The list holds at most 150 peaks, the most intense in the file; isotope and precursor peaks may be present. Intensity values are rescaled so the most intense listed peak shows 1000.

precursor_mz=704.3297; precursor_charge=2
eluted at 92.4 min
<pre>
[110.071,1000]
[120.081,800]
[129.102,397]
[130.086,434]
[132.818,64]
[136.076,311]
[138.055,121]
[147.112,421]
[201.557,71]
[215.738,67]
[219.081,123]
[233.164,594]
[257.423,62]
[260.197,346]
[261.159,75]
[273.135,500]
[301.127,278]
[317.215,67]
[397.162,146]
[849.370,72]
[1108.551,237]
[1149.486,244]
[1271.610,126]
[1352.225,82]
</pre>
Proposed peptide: unidentified
Observed mass: 1406.645 Da

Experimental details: The sample: organism: Helicobacter pylori. Proteins were proteolysed with trypsin.